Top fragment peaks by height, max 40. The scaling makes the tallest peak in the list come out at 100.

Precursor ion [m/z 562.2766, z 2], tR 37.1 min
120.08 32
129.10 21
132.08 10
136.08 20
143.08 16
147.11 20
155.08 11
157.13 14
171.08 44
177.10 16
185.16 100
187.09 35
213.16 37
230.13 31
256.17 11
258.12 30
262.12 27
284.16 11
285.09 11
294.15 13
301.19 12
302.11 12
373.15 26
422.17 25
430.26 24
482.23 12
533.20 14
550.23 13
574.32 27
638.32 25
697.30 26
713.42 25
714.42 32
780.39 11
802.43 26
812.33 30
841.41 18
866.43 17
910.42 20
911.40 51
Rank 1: AWDIGVSTM(+15.99)K (near certain)
PTMs: oxidation on M9
Calculated monoisotopic mass: 1122.5379 Da
Precursor error: +0.6 ppm
Cleavages seen: 6 of 9
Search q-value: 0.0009
Source protein: Peptidyl-prolyl cis-trans isomerase FKBP5 (Fkbp5, Q64378)
Location: 89-98
Observed mass: 1122.539 Da
Annotated peaks:
- y1-H2O, 129.10
- y1, 147.11
- a2, 230.13
- b2, 258.12
- y2, 294.15
- b3, 373.15
- y4, 482.23
- y6-CH4SO, 574.32
- y6, 638.32
- y8-CH4SO, 802.43
- y8, 866.43

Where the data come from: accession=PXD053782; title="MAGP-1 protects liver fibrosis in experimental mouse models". Source species: Mus musculus. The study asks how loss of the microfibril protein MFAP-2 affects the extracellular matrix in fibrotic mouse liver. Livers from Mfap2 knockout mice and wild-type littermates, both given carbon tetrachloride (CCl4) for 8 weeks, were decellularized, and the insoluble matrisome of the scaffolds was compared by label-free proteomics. enzyme=trypsin. MS/MS on LTQ Orbitrap Elite, fragmentation by HCD.